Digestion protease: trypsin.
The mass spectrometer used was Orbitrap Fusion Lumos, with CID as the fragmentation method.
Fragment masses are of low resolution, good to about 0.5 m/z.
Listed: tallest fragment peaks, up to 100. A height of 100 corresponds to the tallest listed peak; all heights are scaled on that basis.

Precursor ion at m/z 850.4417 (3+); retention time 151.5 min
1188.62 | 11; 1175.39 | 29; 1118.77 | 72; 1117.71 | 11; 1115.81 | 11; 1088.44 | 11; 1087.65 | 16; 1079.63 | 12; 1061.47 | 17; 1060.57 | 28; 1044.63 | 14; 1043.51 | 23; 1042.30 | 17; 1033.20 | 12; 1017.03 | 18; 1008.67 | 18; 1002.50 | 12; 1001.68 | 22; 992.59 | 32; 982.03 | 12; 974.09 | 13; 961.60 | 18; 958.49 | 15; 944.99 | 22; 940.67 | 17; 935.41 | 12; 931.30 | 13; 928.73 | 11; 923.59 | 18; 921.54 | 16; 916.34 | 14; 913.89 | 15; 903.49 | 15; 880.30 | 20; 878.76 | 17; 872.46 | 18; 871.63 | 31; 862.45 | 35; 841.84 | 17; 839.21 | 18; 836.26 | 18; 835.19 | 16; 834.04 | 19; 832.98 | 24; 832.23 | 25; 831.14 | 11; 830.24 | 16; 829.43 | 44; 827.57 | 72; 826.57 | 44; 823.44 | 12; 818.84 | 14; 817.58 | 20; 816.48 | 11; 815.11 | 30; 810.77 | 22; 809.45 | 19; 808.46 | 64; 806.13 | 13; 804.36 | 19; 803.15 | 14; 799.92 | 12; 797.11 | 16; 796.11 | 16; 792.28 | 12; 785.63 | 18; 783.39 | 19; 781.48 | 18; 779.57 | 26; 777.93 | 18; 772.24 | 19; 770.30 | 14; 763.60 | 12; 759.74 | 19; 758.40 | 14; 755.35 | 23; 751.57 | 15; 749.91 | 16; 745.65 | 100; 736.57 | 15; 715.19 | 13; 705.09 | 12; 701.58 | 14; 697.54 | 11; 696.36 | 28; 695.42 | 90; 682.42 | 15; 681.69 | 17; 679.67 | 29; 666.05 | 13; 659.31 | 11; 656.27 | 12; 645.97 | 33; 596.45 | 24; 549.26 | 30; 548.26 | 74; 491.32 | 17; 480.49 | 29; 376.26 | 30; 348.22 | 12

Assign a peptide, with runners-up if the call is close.
1. SINPDEAVAYGAAVQAAILM[+15.9949]GDK[+229.1629] (99%)

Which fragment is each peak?
745.65 = y13^2+, 695.42 = y4, 548.26 = y3, 808.46 = y5, 862.45 = y15^2+, 645.97 = y10^2+, 992.59 = y7, 871.63 = b18^2+, 815.11 = b17^2+, 376.26 = y1, 549.26 = y3 13C, 1175.39 = y21^2+, 1060.57 = b10, 696.36 = y4 13C, 779.57 = b16^2+, 1043.51 = b10-NH3, 1001.68 = b20^2+, 809.45 = y5 13C, 681.69 = y11^2+, 1061.47 = b10 13C, 491.32 = y2, 1087.65 = b22^2+, 921.54 = y6, 1044.63 = b10-NH3 13C, 656.27 = b6, 1188.62 = b12

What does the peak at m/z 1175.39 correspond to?
Ion y21^2+ is the peak at m/z 1175.39: the last 21 residues (NPDEAVAYGAAVQAAILMGDK), charge 2+.

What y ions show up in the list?
y1, y2, y3, y4, y5, y6, y7, y10, y11, y13, y15 and y21.

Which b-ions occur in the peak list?
b6, b10, b12, b16, b17, b18, b20 and b22.